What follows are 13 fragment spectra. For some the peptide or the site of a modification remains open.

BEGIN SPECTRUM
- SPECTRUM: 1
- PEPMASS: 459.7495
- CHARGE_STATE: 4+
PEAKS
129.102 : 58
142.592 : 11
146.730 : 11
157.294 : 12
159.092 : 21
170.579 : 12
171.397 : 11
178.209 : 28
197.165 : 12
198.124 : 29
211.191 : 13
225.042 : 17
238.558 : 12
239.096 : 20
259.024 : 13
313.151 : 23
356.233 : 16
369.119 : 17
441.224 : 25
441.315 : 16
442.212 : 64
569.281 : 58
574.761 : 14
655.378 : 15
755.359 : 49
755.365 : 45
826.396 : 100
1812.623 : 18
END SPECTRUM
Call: KINLADELLAWQHER
Confidence in the match: 90%
Mass error: -0.0 ppm
Fragment ions: y3 (441.224); y4 (569.281); y5 (755.359); y6 (826.396); b3 (356.233); b6 (655.378); W immonium (159.092)

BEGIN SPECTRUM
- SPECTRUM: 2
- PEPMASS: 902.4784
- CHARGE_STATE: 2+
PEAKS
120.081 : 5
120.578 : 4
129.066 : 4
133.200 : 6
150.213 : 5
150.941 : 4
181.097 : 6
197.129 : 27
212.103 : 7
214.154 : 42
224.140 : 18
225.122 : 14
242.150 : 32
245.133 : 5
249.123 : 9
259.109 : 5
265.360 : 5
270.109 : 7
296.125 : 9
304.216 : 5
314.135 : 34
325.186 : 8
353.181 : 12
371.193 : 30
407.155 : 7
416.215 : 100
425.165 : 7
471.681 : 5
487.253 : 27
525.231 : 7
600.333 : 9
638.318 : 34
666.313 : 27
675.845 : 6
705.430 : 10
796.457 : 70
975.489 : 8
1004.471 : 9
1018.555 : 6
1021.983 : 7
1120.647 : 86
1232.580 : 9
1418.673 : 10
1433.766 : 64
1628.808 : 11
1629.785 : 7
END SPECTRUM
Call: QLEPTDPNLPVLAPGDK
Confidence in the match: 90%
Mass error: +0.5 ppm
Source protein: Uncharacterized protein LOC113505325 (LOC113505325, A0A7E5WSJ9)
Position in protein: 250-266
Fragment ions: y4 (416.215); y5 (487.253); y6 (600.333); y8 (796.457); y11 (1120.647); y14 (1433.766); b2 (242.150); b3 (371.193); b2-H2O (224.140); b2-NH3 (225.122); b3-H2O (353.181); b6-H2O (666.313); a2 (214.154); int. PV (197.129); int. PN (212.103); int. PGD (270.109); int. PTD-H2O (296.125); int. PTD (314.135); int. PNL (325.186); int. PTDPN (525.231); int. PTDPNL (638.318)

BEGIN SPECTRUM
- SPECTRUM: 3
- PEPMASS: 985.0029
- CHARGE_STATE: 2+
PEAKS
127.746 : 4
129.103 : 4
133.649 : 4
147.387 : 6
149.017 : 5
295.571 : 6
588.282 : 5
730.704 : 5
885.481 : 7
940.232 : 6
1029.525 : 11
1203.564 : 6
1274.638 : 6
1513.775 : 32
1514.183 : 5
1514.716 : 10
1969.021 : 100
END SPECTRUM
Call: KAQQPAAASSPAGDVNSLEK
Confidence in the match: 60%
Fragment ions: y10 (1029.525); y12 (1203.564); y13 (1274.638); y16 (1513.775); y1-H2O (129.103)

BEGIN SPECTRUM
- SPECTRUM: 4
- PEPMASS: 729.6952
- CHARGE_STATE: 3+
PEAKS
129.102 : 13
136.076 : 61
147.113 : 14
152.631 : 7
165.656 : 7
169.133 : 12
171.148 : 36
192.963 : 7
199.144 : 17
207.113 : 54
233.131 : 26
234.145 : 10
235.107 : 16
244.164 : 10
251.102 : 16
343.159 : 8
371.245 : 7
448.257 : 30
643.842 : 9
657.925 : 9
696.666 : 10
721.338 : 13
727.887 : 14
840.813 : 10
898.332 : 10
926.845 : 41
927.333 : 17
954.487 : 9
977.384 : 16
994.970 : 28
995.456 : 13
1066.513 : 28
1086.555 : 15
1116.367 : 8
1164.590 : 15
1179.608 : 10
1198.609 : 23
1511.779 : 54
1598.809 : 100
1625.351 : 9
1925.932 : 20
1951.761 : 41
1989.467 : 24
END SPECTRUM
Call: VVGDAM[+15.9949]SGPASLGAERPLSGGDK
Confidence in the match: 90%
Mass error: +0.0 ppm
Source protein: Rho GTPase-activating protein 44-like isoform X1 (LOC113492030, A0A7E5V9Z6)
Position in protein: 694-716
Fragment ions: y1 (147.113); y11 (1086.555); y13 2+ (643.842); y15 2+ (727.887); y16 (1511.779); y17 (1598.809); y21 2+ (994.970); b2 (199.144); b21 (1925.932); y1-H2O (129.102); a2 (171.148); int. VGDA (343.159)

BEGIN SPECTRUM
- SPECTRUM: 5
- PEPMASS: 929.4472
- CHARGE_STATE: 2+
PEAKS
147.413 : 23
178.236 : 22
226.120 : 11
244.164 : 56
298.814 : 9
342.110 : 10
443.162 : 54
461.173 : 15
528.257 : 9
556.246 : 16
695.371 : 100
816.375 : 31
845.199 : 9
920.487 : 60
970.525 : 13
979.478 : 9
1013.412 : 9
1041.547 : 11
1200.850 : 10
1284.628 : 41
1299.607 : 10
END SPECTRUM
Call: [-17.0265]-QTM[+15.9949]TIDQAAQEGLIDPK
Confidence in the match: 90%
Mass error: -1.5 ppm
Source protein: Uncharacterized protein LOC113494126 isoform X1 (LOC113494126, A0A7E5VIJ3)
Position in protein: 1570-1586
Fragment ions: y2 (244.164); y9 (970.525); y10 (1041.547); y12 (1284.628); b4 (461.173); b3-H2O (342.110); b4-H2O (443.162); b5-H2O (556.246)

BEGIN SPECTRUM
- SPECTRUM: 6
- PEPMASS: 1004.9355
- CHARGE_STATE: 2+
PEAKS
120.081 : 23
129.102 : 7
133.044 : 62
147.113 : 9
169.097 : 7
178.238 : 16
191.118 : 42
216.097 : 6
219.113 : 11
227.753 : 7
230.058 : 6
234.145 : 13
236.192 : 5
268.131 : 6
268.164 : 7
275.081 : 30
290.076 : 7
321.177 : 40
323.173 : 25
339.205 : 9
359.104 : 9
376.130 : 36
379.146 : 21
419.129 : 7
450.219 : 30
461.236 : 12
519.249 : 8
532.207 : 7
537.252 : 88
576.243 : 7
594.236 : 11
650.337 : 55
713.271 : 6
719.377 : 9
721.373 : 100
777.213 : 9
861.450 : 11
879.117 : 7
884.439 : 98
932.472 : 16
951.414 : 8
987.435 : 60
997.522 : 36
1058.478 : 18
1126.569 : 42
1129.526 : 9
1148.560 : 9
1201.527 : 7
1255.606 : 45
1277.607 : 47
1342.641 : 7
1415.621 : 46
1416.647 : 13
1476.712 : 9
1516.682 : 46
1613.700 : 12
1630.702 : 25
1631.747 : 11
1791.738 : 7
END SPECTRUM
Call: AFC[+57.0215]NTC[+57.0215]EELYALSESSK
Confidence in the match: 99%
Mass error: +0.5 ppm
Source protein: Zinc finger CCHC domain-containing protein 4 (LOC113501785, A0A7E5WEI0)
Position in protein: 108-124
Fragment ions: y1 (147.113); y2 (234.145); y3 (321.177); y4 (450.219); y5 (537.252); y6 (650.337); y7 (721.373); y8 (884.439); y9 (997.522); y10 (1126.569); y11 (1255.606); y13 (1516.682); b2 (219.113); b3 (379.146); b5 (594.236); y1-H2O (129.102); y14-NH3 (1613.700); a2 (191.118); int. NT (216.097); int. C[+57.0215]N (275.081); int. C[+57.0215]NT (376.130); int. C[+57.0215]EEL (532.207); F immonium (120.081); C(cam) immonium (133.044)

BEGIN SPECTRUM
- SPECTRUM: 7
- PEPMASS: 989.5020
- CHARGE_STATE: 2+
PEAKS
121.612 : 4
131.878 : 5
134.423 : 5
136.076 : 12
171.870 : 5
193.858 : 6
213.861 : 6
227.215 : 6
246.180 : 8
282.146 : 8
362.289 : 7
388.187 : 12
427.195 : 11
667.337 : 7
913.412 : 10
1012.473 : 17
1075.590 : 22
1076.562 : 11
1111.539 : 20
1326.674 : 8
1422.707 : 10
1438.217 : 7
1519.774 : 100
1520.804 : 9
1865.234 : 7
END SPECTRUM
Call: [-17.0265]-QYLAPPSYPNQEVVYVK
Confidence in the match: 90%
Mass error: +0.5 ppm
Source protein: Transcription termination factor 2 (LOC113504924, A0A7E5WR48)
Position in protein: 442-458
Fragment ions: y2 (246.180); y9 (1075.590); y12 (1422.707); y13 (1519.774); b3 (388.187); int. PPS (282.146); int. PNQEVV (667.337); Y immonium (136.076)

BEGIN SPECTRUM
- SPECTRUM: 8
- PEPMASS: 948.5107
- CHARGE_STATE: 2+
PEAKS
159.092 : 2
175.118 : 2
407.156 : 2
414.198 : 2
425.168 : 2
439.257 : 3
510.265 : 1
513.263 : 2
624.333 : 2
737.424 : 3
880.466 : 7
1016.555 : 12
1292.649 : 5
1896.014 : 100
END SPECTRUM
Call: [-17.0265]-QLVWVRDPNEGFILAR
Confidence in the match: 60%
Fragment ions: y1 (175.118); y9 (1016.555); b4 (510.265); b7 (880.466); parent (1896.014); W immonium (159.092)

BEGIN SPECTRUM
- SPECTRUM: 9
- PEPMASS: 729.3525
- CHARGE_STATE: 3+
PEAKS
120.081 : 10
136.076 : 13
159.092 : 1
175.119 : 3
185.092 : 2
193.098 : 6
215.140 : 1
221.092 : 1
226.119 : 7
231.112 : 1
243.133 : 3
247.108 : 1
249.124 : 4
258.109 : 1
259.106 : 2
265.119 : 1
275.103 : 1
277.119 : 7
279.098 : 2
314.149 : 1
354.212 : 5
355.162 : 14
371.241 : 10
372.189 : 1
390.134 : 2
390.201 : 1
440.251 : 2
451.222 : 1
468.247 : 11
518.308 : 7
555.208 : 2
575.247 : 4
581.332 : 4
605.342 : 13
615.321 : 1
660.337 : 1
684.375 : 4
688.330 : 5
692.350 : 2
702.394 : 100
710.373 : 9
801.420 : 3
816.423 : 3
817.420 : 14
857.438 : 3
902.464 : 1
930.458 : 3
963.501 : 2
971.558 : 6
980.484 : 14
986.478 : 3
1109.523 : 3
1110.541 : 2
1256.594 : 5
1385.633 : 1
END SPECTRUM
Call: GYPQEILEFEYDPSFPVR
Confidence in the match: 99%
Mass error: -0.5 ppm
Source protein: Cytosolic purine 5'-nucleotidase isoform X1 (LOC113497953, A0A7E5VZ43)
Position in protein: 135-152
Fragment ions: y1 (175.119); y3 (371.241); y4 (518.308); y5 (605.342); y6 (702.394); y7 (817.420); y8 (980.484); y9 (1109.523); y10 (1256.594); y11 (1385.633); b2 (221.092); b5 (575.247); b6 (688.330); b7 (801.420); b8 (930.458); y3-NH3 (354.212); a2 (193.098); a6 (660.337); a8 (902.464); int. PS (185.092); int. EI-CO (215.140); int. PQ (226.119); int. EI (243.133); int. EF-CO (249.124); int. QE (258.109); int. EF-H2O (259.106); int. EF (277.119); int. YD (279.098); int. PQE (355.162); int. LEF (390.201); int. PQEI (468.247); int. FEYD (555.208); int. PQEIL (581.332); int. PQEILE (710.373); F immonium (120.081); Y immonium (136.076)

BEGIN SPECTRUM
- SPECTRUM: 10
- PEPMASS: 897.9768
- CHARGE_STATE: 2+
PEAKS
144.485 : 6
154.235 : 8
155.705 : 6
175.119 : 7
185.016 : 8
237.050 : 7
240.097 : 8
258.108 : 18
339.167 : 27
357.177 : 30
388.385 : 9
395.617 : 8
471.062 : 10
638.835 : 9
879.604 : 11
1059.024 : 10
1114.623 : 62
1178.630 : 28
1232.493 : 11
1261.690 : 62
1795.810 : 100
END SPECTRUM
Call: EQVIFPLIFTGM[+15.9949]LDR
Confidence in the match: 90%
Mass error: +0.3 ppm
Source protein: Small ribosomal subunit protein uS9m (LOC113495099, A0A7E5VMG1)
Position in protein: 315-329
Fragment ions: y1 (175.119); y10 (1178.630); b2 (258.108); b3 (357.177); y10-CH4SO (1114.623); y11-CH4SO (1261.690); b2-H2O (240.097); b3-H2O (339.167)

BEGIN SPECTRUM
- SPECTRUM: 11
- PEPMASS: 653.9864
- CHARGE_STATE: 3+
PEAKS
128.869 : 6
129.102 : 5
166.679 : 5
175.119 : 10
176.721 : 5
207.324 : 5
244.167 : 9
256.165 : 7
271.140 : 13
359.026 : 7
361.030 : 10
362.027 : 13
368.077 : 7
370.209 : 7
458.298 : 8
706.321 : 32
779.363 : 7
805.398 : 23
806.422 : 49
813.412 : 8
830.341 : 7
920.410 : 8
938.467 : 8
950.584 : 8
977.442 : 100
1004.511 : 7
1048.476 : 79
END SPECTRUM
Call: AAQVSLENVAGDVC[+57.0215]ELER
Confidence in the match: 99%
Mass error: +0.3 ppm
Source protein: Formin-like protein isoform X1 (LOC113501774, A0A7E5WDR9)
Position in protein: 878-895
Fragment ions: y1 (175.119); y5 (706.321); y6 (805.398); y7 (920.410); y8 (977.442); y9 (1048.476); b3 (271.140); b4 (370.209); b8 (813.412)

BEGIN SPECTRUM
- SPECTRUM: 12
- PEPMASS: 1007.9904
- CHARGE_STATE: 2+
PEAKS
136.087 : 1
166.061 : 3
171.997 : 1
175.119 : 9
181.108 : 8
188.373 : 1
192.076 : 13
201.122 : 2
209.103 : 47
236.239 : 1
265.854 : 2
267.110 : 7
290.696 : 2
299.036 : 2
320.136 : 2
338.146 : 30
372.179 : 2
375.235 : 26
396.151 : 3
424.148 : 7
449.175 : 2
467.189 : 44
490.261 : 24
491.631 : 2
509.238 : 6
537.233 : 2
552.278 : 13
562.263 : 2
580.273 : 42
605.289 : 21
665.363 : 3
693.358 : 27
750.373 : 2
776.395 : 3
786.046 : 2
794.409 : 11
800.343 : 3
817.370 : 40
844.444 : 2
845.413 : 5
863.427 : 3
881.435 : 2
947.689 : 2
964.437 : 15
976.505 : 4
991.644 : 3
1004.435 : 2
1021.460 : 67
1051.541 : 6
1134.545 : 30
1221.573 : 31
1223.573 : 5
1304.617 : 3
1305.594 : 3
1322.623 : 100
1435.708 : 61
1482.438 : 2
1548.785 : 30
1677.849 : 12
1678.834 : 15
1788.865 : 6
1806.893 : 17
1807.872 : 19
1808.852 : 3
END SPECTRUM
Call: AHEELLTSLGFPDDDSIR
Confidence in the match: 99%
Mass error: +0.9 ppm
Source protein: Antichymotrypsin-2-like isoform X1 (LOC113492637, A0A7E5VCJ0)
Position in protein: 90-107
Fragment ions: y1 (175.119); y3 (375.235); y4 (490.261); y5 (605.289); y7 (817.370); y8 (964.437); y9 (1021.460); y10 (1134.545); y11 (1221.573); y12 (1322.623); y13 (1435.708); y14 (1548.785); y15 (1677.849); b2 (209.103); b3 (338.146); b4 (467.189); b5 (580.273); b6 (693.358); b7 (794.409); b8 (881.435); b10 (1051.541); y7-NH3 (800.343); y9-NH3 (1004.435); y12-H2O (1304.617); y12-NH3 (1305.594); y16-H2O (1788.865); b3-H2O (320.136); b4-H2O (449.175); b5-H2O (562.263); b7-H2O (776.395); b8-H2O (863.427); b9-H2O (976.505); a2 (181.108); a5 (552.278); a6 (665.363); int. SL (201.122); int. HE (267.110); int. EEL (372.179); int. HEE (396.151); int. HEEL (509.238)

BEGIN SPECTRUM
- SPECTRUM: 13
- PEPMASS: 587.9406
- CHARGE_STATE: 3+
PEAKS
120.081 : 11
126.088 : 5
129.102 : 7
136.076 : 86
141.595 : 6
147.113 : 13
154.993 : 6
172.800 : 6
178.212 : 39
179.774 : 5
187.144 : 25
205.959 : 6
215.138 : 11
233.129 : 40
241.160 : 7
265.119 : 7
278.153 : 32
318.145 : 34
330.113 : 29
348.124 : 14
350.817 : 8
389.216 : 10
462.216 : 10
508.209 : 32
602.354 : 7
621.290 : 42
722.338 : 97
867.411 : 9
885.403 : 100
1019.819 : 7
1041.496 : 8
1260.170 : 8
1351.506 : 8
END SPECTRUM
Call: ESMLPYGVYTIDDMK
Confidence in the match: 99%
Mass error: -0.1 ppm
Source protein: General transcription and DNA repair factor IIH helicase subunit XPD (LOC113493797, A0A7E5VH90)
Position in protein: 167-181
Fragment ions: y1 (147.113); y2 (278.153); y4 (508.209); y5 (621.290); y6 (722.338); y7 (885.403); y9 (1041.496); b3 (348.124); y1-H2O (129.102); b3-H2O (330.113); int. TI-CO (187.144); int. TI (215.138); int. YT (265.119); int. PYG (318.145); Y immonium (136.076)

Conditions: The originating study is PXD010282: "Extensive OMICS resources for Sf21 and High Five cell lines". Organisms in this study: Spodoptera frugiperda and Trichoplusia ni. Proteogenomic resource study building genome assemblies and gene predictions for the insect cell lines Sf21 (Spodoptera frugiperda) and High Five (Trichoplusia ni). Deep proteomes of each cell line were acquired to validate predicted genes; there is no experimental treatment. The protease here was trypsin. Processing: isotope clusters collapsed and converted to charge 1; other peaks left as measured.